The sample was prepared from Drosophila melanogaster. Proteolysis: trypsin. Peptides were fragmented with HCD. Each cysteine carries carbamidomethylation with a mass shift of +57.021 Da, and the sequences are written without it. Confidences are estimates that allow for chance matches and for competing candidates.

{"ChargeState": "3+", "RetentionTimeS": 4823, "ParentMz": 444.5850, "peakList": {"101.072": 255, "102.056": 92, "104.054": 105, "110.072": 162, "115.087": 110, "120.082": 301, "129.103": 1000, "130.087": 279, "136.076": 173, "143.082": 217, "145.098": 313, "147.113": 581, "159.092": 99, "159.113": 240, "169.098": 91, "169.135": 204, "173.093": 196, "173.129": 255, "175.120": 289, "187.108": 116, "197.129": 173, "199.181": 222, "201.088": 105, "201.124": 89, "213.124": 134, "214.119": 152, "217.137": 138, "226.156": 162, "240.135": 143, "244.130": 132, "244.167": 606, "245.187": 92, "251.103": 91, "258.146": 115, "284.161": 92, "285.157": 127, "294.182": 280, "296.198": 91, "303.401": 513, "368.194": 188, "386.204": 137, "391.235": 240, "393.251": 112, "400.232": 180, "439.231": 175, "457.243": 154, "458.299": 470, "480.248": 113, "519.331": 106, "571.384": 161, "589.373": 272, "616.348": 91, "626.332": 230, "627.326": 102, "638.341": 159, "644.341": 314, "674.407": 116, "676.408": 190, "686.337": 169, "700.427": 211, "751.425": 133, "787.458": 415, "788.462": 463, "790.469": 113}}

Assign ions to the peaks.
immonium Q 101.07, immonium F 120.08, y1-H2O 129.10, y1-NH3 130.09, a2 145.10, y1 147.11, b2 173.09, y3^2 197.13, AAA internal 214.12, b3 244.13, SPV internal 284.16, AAAA internal 285.16, y2 294.18, PVV internal 296.20, b5-H2O 368.19, b5 386.20, y3 393.25, b6-H2O 439.23, b6 457.24, y5 589.37, y6 676.41

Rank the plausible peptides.
TAAAAAAQSPVVFK (0.99)

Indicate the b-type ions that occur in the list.
b2, b3, b5 and b6.

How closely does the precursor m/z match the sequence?
Using the theoretical m/z of 444.5821, one obtains an error of +6.5 ppm.

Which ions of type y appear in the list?
y1, y2, y3, y5 and y6.